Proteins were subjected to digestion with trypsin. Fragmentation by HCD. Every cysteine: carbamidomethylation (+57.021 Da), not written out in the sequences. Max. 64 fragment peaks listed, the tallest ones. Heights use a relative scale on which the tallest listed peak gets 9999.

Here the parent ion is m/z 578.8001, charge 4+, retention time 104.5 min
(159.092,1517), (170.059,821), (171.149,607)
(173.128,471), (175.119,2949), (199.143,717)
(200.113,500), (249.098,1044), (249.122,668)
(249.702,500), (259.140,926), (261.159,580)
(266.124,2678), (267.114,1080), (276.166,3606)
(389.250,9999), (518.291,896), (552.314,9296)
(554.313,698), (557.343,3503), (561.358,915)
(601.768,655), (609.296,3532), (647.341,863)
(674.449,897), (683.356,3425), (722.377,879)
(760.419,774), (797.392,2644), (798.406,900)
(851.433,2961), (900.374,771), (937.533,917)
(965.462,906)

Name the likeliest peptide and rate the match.
HQTLELEKEFLFNMYLTR, 99%

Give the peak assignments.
{"175.119": "y1+", "249.098": "b2-NH3+", "259.140": "y2-NH3+", "261.159": "int(FL)", "266.124": "b2+", "276.166": "y2+", "389.250": "y3+", "552.314": "y4+", "609.296": "b5+", "683.356": "y5+", "722.377": "b6+", "797.392": "y6+", "851.433": "b7+"}